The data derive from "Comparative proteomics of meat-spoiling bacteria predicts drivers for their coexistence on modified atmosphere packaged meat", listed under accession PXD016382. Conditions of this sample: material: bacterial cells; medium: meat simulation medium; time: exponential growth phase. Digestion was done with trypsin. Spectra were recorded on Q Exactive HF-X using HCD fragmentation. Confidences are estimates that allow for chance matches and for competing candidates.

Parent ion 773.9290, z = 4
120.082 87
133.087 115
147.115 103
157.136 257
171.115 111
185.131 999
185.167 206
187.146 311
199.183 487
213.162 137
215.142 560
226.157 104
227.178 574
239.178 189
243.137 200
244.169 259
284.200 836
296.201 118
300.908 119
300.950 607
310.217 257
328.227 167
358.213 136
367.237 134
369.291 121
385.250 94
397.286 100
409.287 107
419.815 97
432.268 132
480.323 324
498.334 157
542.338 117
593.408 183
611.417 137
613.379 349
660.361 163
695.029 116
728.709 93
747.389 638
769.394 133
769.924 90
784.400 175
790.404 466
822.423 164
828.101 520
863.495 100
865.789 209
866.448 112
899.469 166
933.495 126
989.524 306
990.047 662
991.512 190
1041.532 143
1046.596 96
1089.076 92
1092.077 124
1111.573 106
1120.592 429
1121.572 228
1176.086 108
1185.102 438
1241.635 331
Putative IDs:
  IAVLTLIEGTTDEEIAKDVAM(+15.99)HIAAINPK	firm
Mods: oxidation on M21 | Intensity explained: 72% | Bonds covered: 16 of 28 | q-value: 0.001 | Protein: Elongation factor Ts (tsf, A0AAW9JZS4) | Residues: 162-190
Peak labels:
m/z 147.115: y1 +K
m/z 244.169: y2 +P
m/z 358.213: y3 +N
m/z 542.338: y5 +AI
m/z 613.379: y6 +A
m/z 432.268: y8++ +HI
m/z 933.495: y17++
m/z 1041.532: y19++ +TD
m/z 1092.077: y20++ +T
m/z 1120.592: y21++ +G
m/z 747.389: y21+++
m/z 1185.102: y22++ +E
m/z 790.404: y22+++
m/z 1241.635: y23++ +I
m/z 828.101: y23+++
m/z 865.789: y24+++ +L
m/z 899.469: y25+++ +T
m/z 185.131: b2 +IA
m/z 284.200: b3 +V
m/z 397.286: b4 +L
m/z 498.334: b5 +T
m/z 611.417: b6 +L
m/z 226.157: y2-H2O
m/z 1111.573: y21-H2O++
m/z 1176.086: y22-H2O++
m/z 480.323: b5-H2O
m/z 593.408: b6-H2O
m/z 157.136: a2
m/z 369.291: a4
m/z 171.115: int(AV)
m/z 185.167: int(VL-CO)
m/z 187.146: int(LT-CO)
m/z 199.183: int(LI-CO)
m/z 213.162: int(VL)
m/z 215.142: int(LT)
m/z 227.178: int(LI)
m/z 243.137: int(IE)
m/z 310.217: int(LTL-H2O)
m/z 328.227: int(LTL)
m/z 385.250: int(AVLT)